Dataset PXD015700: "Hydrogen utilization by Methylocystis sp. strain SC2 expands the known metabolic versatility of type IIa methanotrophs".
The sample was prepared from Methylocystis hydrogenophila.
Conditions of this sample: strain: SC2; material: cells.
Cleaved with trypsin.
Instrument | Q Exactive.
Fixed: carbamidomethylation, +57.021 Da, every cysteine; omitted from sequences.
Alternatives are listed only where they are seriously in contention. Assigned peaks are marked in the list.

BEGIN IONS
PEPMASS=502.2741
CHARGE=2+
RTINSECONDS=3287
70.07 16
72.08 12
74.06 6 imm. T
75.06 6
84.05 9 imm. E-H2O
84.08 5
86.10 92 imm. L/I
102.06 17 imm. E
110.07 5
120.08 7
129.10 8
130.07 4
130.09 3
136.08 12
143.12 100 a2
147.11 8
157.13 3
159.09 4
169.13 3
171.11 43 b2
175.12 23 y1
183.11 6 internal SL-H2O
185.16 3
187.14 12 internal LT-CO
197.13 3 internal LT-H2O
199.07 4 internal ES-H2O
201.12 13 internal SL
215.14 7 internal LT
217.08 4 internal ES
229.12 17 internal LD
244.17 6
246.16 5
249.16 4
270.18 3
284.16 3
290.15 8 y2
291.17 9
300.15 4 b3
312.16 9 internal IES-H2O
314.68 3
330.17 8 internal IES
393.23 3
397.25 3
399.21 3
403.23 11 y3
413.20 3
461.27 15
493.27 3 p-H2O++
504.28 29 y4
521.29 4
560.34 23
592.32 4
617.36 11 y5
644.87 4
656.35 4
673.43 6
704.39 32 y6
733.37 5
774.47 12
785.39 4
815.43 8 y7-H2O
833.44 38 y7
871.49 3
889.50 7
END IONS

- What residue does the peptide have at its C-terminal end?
  Arginine (R)

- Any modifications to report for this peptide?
  None.

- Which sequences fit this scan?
  * GIESLTLDR: 99%

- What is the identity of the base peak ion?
  m/z 143.12 is a2: the first 2 residues (GI), charge 1+, minus CO.

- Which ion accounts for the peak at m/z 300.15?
  m/z 300.15 corresponds to b3, i.e. the first 3 residues (GIE), charge 1+.

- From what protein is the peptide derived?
  Argininosuccinate synthase (argG, A0A9W6GXA2, Methylocystis echinoides), residues 296 to 304 (not unique: other genes encoding it, 1).